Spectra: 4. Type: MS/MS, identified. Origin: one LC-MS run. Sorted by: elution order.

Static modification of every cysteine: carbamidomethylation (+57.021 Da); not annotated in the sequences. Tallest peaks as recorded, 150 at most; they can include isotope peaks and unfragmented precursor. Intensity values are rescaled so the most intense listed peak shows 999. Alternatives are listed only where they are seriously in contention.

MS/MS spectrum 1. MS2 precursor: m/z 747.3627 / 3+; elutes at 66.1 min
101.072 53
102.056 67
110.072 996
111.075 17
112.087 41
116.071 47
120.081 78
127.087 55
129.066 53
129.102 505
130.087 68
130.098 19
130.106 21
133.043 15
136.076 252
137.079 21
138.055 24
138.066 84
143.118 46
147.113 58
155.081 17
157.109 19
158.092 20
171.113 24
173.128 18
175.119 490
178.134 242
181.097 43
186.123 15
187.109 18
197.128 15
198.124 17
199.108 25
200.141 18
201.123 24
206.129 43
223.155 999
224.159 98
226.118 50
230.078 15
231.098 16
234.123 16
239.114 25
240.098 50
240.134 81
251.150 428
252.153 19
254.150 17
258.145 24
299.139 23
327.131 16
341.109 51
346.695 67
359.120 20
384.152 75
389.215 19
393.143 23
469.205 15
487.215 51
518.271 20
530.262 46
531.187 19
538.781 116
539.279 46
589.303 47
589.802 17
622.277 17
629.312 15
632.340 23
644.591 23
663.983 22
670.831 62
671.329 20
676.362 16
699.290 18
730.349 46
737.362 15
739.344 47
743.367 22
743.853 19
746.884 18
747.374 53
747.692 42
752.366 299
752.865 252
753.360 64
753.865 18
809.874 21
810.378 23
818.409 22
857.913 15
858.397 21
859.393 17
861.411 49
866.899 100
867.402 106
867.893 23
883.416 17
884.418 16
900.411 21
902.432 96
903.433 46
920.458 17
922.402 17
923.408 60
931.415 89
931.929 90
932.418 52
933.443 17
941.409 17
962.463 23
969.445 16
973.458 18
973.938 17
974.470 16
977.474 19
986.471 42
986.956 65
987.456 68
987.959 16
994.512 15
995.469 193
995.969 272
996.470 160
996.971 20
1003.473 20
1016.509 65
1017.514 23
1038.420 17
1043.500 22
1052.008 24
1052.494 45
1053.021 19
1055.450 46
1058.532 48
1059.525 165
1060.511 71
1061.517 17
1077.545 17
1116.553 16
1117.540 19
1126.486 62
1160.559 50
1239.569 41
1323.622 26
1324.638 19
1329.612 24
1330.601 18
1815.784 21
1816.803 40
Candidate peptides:
#1 HIKENDYYTPTGEFRVDR - 99%
Explained peaks:
102.056: immonium E
110.072: immonium H
111.075: immonium H iso1
112.087: immonium R-NH3
120.081: immonium F
136.076: immonium Y
137.079: immonium Y iso1
157.109: y1-H2O
158.092: y1-NH3
171.113: internal TP-CO
175.119: y1
181.097: internal TP-H2O
199.108: internal TP
223.155: a2
224.159: a2 iso1
230.078: internal ND
240.134: internal KE-H2O
251.150: b2
252.153: b2 iso1
258.145: internal KE
299.139: internal YY-CO
327.131: internal YY
341.109: internal END-H2O
346.695: y5²⁺
359.120: internal END
389.215: y3
393.143: internal NDY
487.215: internal KEND
518.271: internal FRVD
530.262: y9-NH3²⁺
538.781: y9²⁺
539.279: y9²⁺ iso1
589.303: y10²⁺
589.802: y10²⁺ iso1
663.983: y16³⁺
670.831: y11²⁺
671.329: y11²⁺ iso1
737.362: b6
743.367: y12-H2O²⁺
743.853: y12-NH3²⁺
752.366: y12²⁺
752.865: y12²⁺ iso1
753.360: y12²⁺ iso2
753.865: y12²⁺ iso3
809.874: y13²⁺
810.378: y13²⁺ iso1
858.397: y14-NH3²⁺
861.411: y7-NH3
866.899: y14²⁺
867.402: y14²⁺ iso1
900.411: b7
922.402: y15-H2O²⁺
931.415: y15²⁺
962.463: y8-NH3
986.471: y16-H2O²⁺
986.956: y16-NH3²⁺
987.456: y16-NH3²⁺ iso1
987.959: y16-NH3²⁺ iso2
995.469: y16²⁺
995.969: y16²⁺ iso1
996.470: y16²⁺ iso2
996.971: y16²⁺ iso3
1043.500: y17-NH3²⁺
1052.008: y17²⁺
1058.532: y9-H2O
1059.525: y9-NH3
1160.559: y10-NH3
1323.622: y11-NH3

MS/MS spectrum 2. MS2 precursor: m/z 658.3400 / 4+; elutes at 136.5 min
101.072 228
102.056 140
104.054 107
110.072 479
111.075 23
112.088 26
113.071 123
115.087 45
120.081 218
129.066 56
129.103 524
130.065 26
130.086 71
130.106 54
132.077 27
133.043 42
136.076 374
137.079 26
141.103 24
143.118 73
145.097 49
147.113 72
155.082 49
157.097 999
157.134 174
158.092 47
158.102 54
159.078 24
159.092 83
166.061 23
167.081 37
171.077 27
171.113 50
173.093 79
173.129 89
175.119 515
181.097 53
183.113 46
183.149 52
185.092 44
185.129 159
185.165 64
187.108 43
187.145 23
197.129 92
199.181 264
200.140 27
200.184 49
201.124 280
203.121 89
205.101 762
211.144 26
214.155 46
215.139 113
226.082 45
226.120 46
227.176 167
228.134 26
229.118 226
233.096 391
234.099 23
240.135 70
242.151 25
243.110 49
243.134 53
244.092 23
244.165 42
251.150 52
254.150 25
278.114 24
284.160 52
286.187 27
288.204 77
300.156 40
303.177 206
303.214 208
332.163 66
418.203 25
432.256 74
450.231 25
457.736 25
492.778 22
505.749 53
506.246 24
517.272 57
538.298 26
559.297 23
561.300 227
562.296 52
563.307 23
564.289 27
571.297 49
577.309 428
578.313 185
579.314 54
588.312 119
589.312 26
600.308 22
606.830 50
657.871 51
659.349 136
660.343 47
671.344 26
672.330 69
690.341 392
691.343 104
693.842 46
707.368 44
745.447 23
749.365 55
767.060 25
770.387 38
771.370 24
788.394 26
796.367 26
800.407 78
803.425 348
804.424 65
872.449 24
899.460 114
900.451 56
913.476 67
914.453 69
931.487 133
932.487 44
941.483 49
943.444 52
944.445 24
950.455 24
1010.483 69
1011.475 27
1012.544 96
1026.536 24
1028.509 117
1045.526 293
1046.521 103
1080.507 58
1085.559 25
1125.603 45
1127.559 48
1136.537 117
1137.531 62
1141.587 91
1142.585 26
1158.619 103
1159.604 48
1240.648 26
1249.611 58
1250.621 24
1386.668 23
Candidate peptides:
#1 TMVEAADREKVELLNQLEEEKR - 99%
Explained peaks:
101.072: immonium Q
102.056: immonium E
104.054: immonium M
112.088: immonium R-NH3
158.092: y1-NH3
175.119: y1
205.101: a2
233.096: b2
234.099: b2 iso1
286.187: y2-NH3
300.156: internal VEA
303.214: y2
332.163: b3
432.256: y3
457.736: y7-NH3²⁺
561.300: y4
571.297: y9-NH3²⁺
672.330: y5-H2O
690.341: y5
691.343: y5 iso1
767.060: y19³⁺
803.425: y6
804.424: y6 iso1
913.476: y7-H2O
931.487: y7
932.487: y7 iso1
1026.536: b18-H2O²⁺
1028.509: y8-NH3
1045.526: y8
1046.521: y8 iso1
1141.587: y9-NH3
1142.585: y9-NH3 iso1
1158.619: y9

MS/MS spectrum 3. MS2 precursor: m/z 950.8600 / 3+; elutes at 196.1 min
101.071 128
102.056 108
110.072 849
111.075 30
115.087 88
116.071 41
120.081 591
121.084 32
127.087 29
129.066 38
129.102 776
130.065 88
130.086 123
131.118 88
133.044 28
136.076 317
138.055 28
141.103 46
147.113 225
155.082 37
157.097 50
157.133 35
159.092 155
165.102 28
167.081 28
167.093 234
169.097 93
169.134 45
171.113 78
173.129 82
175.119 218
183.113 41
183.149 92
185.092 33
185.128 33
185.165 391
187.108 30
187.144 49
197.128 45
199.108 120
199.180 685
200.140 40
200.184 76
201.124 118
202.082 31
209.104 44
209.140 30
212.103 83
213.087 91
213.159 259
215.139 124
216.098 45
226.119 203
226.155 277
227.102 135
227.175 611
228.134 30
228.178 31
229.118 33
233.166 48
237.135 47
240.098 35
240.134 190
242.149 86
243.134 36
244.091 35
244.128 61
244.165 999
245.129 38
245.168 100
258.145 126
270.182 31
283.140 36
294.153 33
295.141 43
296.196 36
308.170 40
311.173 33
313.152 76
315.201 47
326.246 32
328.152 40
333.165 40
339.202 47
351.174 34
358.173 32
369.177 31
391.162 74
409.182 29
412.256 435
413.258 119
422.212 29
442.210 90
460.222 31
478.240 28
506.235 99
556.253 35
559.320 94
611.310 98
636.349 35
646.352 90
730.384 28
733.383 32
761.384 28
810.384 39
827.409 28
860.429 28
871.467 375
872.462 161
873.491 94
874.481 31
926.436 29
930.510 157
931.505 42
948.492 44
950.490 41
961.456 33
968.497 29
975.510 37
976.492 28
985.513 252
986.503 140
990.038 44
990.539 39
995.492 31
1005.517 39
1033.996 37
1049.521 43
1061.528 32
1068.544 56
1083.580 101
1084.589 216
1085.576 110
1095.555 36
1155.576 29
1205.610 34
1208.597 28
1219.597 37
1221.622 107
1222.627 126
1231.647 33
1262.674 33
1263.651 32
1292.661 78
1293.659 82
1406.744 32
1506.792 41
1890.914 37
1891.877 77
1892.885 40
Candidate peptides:
#1 ILVGSLEKNEFITLAHVNPQSFPAPK isolated at M+1 - 90%
Explained peaks:
101.071: immonium Q
102.056: immonium E
110.072: immonium H
111.075: immonium H iso1
120.081: immonium F
121.084: immonium F iso1
129.102: y1-H2O
130.086: y1-NH3
141.103: internal PA-CO
147.113: y1
157.097: internal VG
157.133: internal LA-CO
169.097: internal PA
173.129: internal SL-CO
183.113: internal SL-H2O
185.128: internal LA
185.165: internal LV-CO
187.144: internal IT-CO
197.128: internal IT-H2O
199.180: a2
200.184: a2 iso1
201.124: internal SL
209.104: internal AH
209.140: internal HV-CO
212.103: internal NP
213.159: internal LV
215.139: internal IT
216.098: internal QS
226.119: internal PQ
226.155: y2-H2O
227.175: b2
228.178: b2 iso1
237.135: internal HV
240.134: internal EK-H2O
243.134: internal LE
244.091: internal NE
244.128: internal VGS
244.165: y2
245.129: internal FP
245.168: y2 iso1
258.145: internal EK
270.182: internal LVG
308.170: internal AHV
315.201: y3
326.246: b3
351.174: internal HVN
391.162: internal NEF
412.256: y4
413.258: y4 iso1
422.212: internal AHVN
559.320: y5
611.310: y11²⁺
646.352: y6
871.467: y8
872.462: y8 iso1
874.481: b16-H2O²⁺
948.492: y17²⁺
968.497: y9-NH3
985.513: y9
990.038: b18²⁺
990.539: b18²⁺ iso1
1005.517: y18²⁺
1083.580: b10
1084.589: y10
1221.622: y11
1222.627: y11 iso1
1262.674: y23²⁺
1292.661: y12
1293.659: y12 iso1
1506.792: y14

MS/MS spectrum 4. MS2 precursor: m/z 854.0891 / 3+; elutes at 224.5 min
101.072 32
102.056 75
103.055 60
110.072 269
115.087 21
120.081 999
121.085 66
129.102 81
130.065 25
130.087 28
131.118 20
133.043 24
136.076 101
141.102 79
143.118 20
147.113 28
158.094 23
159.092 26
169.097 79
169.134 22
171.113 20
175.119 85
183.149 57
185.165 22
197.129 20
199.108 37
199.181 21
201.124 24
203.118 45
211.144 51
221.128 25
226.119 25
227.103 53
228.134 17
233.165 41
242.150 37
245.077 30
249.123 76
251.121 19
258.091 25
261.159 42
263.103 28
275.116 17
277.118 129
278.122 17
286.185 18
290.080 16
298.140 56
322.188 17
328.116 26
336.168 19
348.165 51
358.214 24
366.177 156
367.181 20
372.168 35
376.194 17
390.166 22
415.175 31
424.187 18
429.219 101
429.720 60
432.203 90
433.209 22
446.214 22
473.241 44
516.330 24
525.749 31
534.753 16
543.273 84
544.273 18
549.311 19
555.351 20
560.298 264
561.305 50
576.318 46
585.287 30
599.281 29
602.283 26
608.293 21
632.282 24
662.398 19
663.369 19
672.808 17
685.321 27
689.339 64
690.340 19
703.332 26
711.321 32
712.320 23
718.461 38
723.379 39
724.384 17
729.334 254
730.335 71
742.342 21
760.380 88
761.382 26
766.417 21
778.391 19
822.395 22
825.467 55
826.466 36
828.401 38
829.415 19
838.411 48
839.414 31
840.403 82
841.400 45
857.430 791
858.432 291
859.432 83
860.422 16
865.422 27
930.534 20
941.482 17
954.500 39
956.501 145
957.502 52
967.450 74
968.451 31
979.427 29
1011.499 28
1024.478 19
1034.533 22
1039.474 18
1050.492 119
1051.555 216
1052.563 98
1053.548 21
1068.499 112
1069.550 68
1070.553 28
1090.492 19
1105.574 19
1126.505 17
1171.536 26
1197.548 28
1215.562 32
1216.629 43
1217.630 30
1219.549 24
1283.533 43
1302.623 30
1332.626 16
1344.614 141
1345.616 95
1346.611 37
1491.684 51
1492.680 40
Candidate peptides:
#1 DLHPLFDETFEFLVPAEPCRK - 99%
Explained peaks:
102.056: immonium E
110.072: immonium H
120.081: immonium F
121.085: immonium F iso1
129.102: y1-H2O
130.087: y1-NH3
133.043: immonium C(cam)
141.102: internal PA-CO
147.113: y1
169.097: internal PA
169.134: internal VP-CO
183.149: internal PL-CO
197.129: internal VP
199.108: internal EP-CO
201.124: a2
211.144: internal PL
221.128: internal TF-CO
227.103: internal EP
233.165: internal LF-CO
245.077: internal DE
249.123: internal TF
258.091: internal PC
261.159: internal LF
263.103: internal FD
277.118: internal FE
278.122: internal FE iso1
286.185: y2-NH3
298.140: internal PAE
336.168: y5-H2O²⁺
348.165: b3-H2O
358.214: internal PLF
366.177: b3
367.181: b3 iso1
424.187: internal FEF
429.219: y7²⁺
429.720: y7²⁺ iso1
446.214: y3-NH3
473.241: internal PLFD
525.749: b9-H2O²⁺
534.753: b9²⁺
543.273: y4-NH3
544.273: y4-NH3 iso1
560.298: y4
561.305: y4 iso1
576.318: b5
599.281: b10-H2O²⁺
602.283: internal PLFDE
608.293: b10²⁺
672.808: b11²⁺
689.339: y5
690.340: y5 iso1
703.332: internal PLFDET
711.321: internal PAEPCR
712.320: internal PAEPCR iso1
723.379: b6
724.384: b6 iso1
760.380: y6
761.382: y6 iso1
838.411: b7
839.414: b7 iso1
840.403: y7-NH3
841.400: y7-NH3 iso1
857.430: y7
858.432: y7 iso1
859.432: y7 iso2
956.501: y8
957.502: y8 iso1
967.450: b8
968.451: b8 iso1
1050.492: b9-H2O
1068.499: b9
1197.548: b10-H2O
1215.562: b10
1344.614: b11
1345.616: b11 iso1
1346.611: b11 iso2
1491.684: b12
1492.680: b12 iso1

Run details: The sample comes from Homo sapiens. Sample details: material: peripheral blood mononuclear cells; treatment: untreated control; extract: cytoplasmic proteins; method: LC-MS/MS, Q Exactive. The proteins had been digested by trypsin. Peptides were fragmented with HCD.